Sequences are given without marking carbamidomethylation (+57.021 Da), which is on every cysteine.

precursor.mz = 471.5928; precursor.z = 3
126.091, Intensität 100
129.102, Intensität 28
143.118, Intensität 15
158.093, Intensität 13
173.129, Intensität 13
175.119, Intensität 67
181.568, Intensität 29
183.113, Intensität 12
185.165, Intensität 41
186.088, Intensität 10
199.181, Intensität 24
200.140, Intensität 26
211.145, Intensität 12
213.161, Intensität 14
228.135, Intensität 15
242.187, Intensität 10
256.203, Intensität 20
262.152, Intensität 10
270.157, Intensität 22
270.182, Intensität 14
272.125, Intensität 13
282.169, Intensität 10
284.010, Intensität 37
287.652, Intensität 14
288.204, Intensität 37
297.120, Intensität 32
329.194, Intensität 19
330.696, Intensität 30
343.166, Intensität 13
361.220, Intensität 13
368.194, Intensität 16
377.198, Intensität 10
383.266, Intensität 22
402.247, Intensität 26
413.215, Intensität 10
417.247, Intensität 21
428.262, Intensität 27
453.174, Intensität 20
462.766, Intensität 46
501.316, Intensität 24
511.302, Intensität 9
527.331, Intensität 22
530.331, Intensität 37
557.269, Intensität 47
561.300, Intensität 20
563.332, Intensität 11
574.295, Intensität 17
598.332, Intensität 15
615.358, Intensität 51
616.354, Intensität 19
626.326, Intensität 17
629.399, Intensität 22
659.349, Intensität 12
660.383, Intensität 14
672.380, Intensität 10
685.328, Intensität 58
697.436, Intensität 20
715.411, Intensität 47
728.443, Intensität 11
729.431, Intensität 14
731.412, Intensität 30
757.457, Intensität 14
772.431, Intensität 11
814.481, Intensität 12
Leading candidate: K(+42.01)RDDQLNVNLR (confidence 0.98)
Modified residues: acetylation on K1 | Chemical formula: C58H101N21O20 | Matched intensity: 32% | Backbone bonds with an ion: 7 of 10 | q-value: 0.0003 | Protein's organism: Saccharomyces cerevisiae | Measured neutral mass: 1411.757 Da
Annotation:
126.091 → immonium K(ac)-NH3
143.118 → a1
158.093 → y1-NH3
175.119 → y1
288.204 → y2
343.166 → b5²⁺
402.247 → y3
501.316 → y4
557.269 → b4
598.332 → y5-NH3
615.358 → y5
685.328 → b5
728.443 → y6

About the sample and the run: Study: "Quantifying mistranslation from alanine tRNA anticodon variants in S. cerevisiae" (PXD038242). The sample is from Saccharomyces cerevisiae. Sample details: material: cells; medium: medium lacking leucine and uracil. Proteolytic enzyme: trypsin. Spectra were recorded on Orbitrap Eclipse using HCD fragmentation.